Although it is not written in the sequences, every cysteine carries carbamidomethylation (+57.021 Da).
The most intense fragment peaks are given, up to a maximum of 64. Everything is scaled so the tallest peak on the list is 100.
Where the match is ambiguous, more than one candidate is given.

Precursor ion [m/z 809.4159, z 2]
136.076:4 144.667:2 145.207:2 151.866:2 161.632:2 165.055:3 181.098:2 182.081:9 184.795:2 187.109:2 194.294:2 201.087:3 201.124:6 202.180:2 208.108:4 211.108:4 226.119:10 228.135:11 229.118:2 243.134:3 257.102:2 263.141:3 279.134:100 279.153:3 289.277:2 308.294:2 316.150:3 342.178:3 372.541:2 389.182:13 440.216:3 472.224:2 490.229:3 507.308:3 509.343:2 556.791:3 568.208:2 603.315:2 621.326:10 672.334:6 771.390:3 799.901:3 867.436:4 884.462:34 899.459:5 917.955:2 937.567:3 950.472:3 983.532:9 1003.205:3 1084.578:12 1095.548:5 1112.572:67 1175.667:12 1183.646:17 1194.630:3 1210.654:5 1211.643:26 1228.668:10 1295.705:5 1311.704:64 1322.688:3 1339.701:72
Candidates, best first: {"INNVTRADVEVQPY": 0.99}
Molecular formula: C70H112N20O24
Theoretical neutral mass: 1616.8158 Da
Intensity explained: 77%
Protein: Nucleolar GTP-binding protein 1 (nog-1, O44411)
Taxon: Caenorhabditis elegans
Peak labels:
279.134	y2
1339.701	b12
1112.572	b10
1311.704	a12
884.462	b8
1211.643	b11
1183.646	a11
389.182	y3-18
1084.578	a10
228.135	b2
226.119	internal QP
182.081	y1
983.532	b9
201.124	internal VT
1095.548	b10-17
211.108	b2-17
136.076	Y immonium
867.436	b8-17
556.791	b10^2
342.178	b3
229.118	internal VE

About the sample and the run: Organism: Caenorhabditis elegans. The sample: strain: syp-4::ha(ie29); gfp::cosa-1(meIs8); genotype: HA-tagged SYP-4, GFP-tagged COSA-1; material: meiotic nuclei from germline; time: young adult (48 hours after L1); medium: peptone-enriched nematode growth medium with E. coli OP50; treatment: bait: anti-HA antibody (SYP-4::HA); extract: anti-HA immunoprecipitation, in-gel digestion. Digestion protease: chymotrypsin.